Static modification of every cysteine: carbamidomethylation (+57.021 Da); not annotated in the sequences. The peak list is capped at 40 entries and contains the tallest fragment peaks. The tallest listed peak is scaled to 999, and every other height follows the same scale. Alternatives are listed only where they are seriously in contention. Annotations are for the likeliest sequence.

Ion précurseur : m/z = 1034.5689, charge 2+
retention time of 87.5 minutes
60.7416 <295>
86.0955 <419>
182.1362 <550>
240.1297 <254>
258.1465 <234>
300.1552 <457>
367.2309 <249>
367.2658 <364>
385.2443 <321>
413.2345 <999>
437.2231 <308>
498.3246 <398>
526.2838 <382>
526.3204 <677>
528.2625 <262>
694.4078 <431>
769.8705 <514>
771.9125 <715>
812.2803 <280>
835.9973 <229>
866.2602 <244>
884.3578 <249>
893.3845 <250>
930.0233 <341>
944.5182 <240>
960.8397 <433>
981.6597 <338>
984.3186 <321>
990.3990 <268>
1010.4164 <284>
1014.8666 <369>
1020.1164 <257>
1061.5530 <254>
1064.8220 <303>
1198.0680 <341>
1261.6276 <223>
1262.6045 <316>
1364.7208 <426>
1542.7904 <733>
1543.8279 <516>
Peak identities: 944.52 = y8 | 1261.63 = y11 +ETS | 1542.79 = y14 +PAL | 771.91 = y14^2 | 300.16 = b3 +LEG | 413.23 = b4 +I | 526.32 = b5 +I | 694.41 = b7 +PA | 258.15 = y2-H2O | 385.24 = a4 | 498.32 = a5 | 86.10 = imm(L/I)
Top hit: LEGIIPALETSHALAYLEK, good
Chemical formula: C95H154N22O29 | Precursor mass error: -0.9 ppm | Explained intensity: 39% | Backbone bonds with an ion: 6 of 18 | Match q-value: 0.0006 | Protein: Tryptophan synthase (L484_017799, W9RBZ6) | Residues the ladder does not order: L1-G3, P6-A7, E9-S11, H12-K19

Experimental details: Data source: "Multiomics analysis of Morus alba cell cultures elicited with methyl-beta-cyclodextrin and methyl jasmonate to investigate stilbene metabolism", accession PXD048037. The sample originates from Morus alba. Sample details: material: suspension culture cells; extract: total protein, phenol extraction, tryptic digest; treatment: control (unelicited); time: 72 h. The digest was prepared with trypsin. The mass spectrometer used was 6550 iFunnel Q-TOF LC/MS, with CID as the fragmentation method.